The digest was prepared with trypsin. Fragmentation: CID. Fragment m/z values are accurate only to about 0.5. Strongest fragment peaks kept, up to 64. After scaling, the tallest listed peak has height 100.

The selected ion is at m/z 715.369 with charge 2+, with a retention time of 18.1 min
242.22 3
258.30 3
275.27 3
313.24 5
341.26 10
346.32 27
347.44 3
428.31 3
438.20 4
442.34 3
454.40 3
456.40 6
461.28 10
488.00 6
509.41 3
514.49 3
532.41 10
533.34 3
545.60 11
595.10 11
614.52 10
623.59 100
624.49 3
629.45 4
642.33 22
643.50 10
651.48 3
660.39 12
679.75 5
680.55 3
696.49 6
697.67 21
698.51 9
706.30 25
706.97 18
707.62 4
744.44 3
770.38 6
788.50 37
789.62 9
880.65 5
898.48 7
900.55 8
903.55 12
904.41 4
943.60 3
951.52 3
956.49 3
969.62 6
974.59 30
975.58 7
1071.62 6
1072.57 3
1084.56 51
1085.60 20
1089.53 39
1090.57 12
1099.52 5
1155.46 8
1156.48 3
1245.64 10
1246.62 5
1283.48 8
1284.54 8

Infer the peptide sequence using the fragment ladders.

Converting the precursor at m/z 715.369 (2+) to neutral mass gives 1428.723 Da.

From the C-terminus, the y series, with water plus one proton (19.018) as its origin:
y2 275.27: +256.25 = a mass that would fit K/Q + K/Q
y3 346.32: +71.05 = A
y4 461.28: +114.96 = D
y5 532.41: +71.13 = A
y6 660.39: +127.98 = K/Q
y7 788.50: +128.11 = K/Q
y8 903.55: +115.05 = D
y9 974.59: +71.04 = A
y10 1089.53: +114.94 = D
y? 1245.64: +156.11 = a mass that would fit R, or G + V
What remains between the final y ion and the whole peptide (MH+)? 184.09 = a mass that would fit A + L/I, or P + S

Reading from the N-terminal end, the b series starts at a proton (1.007):
b? 242.22: +241.21 = a mass that would fit K/Q + L/I
b? 341.26: +99.04 = V
b? 456.40: +115.14 = D
b? 642.33: +185.93 = a mass that would fit W, or A + D, or E + G, or S + V
b? 898.48: +256.15 = a mass that would fit K/Q + K/Q
b? 969.62: +71.14 = A
b? 1084.56: +114.94 = D
b? 1155.46: +70.90 = A
Interval from the last b ion to the full peptide (MH+ less H2O): 256.26 = a mass that would fit K/Q + K/Q

Between the cleavages of b 242.22 and y 1245.64, by the precursor mass: 57.12 = G

Together the steps give <184.09>GVDAD(K/Q)(K/Q)ADA<256.25>, with each open stretch written as its mass.

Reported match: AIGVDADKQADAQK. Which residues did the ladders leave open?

The gap of 184.09 is AI, calculated 184.121.
The gap of 256.25 is QK, calculated 256.154.
Total: 1428.721 Da calculated, 1428.723 Da from the precursor.

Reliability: 99%
Ions assigned:
275.27 y(2)
346.32 y(3)
461.28 y(4)
532.41 y(5)
660.39 y(6)
788.50 y(7)
903.55 y(8)
974.59 y(9)
1089.53 y(10)
545.60 y(10)++
595.10 y(11)++
1245.64 y(12)
623.59 y(12)++
242.22 b(3)
341.26 b(4)
456.40 b(5)
642.33 b(7)
898.48 b(9)
969.62 b(10)
1084.56 b(11)
1155.46 b(12)
956.49 y(9)-H2O
1071.62 y(10)-H2O
614.52 y(12)-H2O++
438.20 b(5)-H2O
509.41 b(6)-H2O
951.52 b(10)-H2O
313.24 a(4)
428.31 a(5)
706.30 prec-H2O++
533.34 y(5) isotope
643.50 b(7) isotope
789.62 y(7) isotope
904.41 y(8) isotope
975.58 y(9) isotope
1085.60 b(11) isotope
1090.57 y(10) isotope
1156.48 b(12) isotope
1246.62 y(12) isotope